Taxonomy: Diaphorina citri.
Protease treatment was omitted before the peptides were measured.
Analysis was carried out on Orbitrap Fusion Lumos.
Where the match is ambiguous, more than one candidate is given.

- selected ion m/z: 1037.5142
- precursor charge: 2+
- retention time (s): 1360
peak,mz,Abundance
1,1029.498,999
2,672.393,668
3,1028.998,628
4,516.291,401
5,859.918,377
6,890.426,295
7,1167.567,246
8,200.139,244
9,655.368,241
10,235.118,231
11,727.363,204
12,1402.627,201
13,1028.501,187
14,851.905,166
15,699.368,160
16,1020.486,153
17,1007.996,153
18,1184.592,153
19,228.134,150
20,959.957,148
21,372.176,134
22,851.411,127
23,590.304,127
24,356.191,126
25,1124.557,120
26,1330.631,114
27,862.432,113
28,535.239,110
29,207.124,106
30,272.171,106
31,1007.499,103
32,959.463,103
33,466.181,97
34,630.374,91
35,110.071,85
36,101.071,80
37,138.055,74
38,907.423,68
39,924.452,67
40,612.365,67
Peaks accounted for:
m/z 272.171: y(2)
m/z 516.291: y(4)
m/z 672.393: y(5)
m/z 1184.592: y(9)
m/z 859.918: y(13)^2+
m/z 228.134: b(2)
m/z 356.191: b(3)
m/z 590.304: b(5)
m/z 727.363: b(6)
m/z 890.426: b(7)
m/z 1402.627: b(11)
m/z 655.368: y(5)-17
m/z 1167.567: y(9)-17
m/z 1330.631: y(10)-17
m/z 851.411: y(13)-17^2+
m/z 200.139: a(2)
m/z 699.368: a(6)
m/z 862.432: a(7)
m/z 1028.501: precursor-18^2+
m/z 1028.998: precursor-17^2+
m/z 207.124: internal PH-28
m/z 235.118: internal PH
m/z 372.176: internal PHH
m/z 535.239: internal PHHY
m/z 101.071: Q immonium
m/z 110.071: H immonium
m/z 851.905: y(13)-17^2+ M+1
m/z 1029.498: precursor-17^2+ M+1
Top hit: NIQPHHYPHYDRPFPR
How sure: very high, 99%
From protein: Uncharacterized protein LOC103524647 isoform X1 (LOC103524647, A0A1S3DUM4)